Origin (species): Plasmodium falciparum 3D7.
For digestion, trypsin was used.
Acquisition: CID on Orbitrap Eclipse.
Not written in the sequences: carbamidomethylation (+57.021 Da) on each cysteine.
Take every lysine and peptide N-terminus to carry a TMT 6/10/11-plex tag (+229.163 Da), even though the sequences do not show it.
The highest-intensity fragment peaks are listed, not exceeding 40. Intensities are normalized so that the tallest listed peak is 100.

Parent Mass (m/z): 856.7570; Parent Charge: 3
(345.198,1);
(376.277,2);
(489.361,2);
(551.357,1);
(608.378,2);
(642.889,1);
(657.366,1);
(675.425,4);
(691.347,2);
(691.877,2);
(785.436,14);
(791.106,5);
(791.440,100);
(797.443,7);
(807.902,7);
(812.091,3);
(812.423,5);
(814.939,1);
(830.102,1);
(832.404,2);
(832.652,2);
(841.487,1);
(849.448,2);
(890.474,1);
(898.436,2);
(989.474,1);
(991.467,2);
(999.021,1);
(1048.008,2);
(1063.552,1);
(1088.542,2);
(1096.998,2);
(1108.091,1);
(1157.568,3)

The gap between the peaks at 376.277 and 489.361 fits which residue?
The difference is 113.084, which corresponds to leucine or isoleucine (L/I), residue mass 113.084.

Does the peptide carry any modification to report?
Yes, the peptide is modified: phosphorylation on S10 and phosphorylation on S13.

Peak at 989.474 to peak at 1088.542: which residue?
Difference 99.068, in line with valine (V) (residue mass 99.068).

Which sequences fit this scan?
DATSSPSNVS[+79.9663]NKS[+79.9663]GEIK, confident, 99%

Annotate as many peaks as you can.
  345.198 b(1)
  376.277 y(1)
  489.361 y(2)
  551.357 y(6)-H3PO4++
  608.378 y(7)-H3PO4++
  657.366 y(7)++
  675.425 y(4)
  691.347 b(5)
  691.877 y(8)-H3PO4++
  814.939 b(12)-H3PO4++
  890.474 y(12)-H3PO4++
  898.436 b(13)-H3PO4++
  989.474 b(8)
  991.467 b(15)-H3PO4++
  1048.008 b(16)-H3PO4++
  1063.552 y(16)-H3PO4++
  1088.542 b(9)
  1096.998 b(16)++
  1157.568 b(10)-H3PO4

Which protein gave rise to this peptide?
Uncharacterized protein (PF3D7_1021700, Q8IJI6), residues 1976 to 1992.

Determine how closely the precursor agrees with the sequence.
Since the calculated m/z is 856.7569, the error works out to +0.1 ppm.

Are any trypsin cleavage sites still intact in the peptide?
1; cleavage was missed after K12.

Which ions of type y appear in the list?
y1, y2, y4 and y7.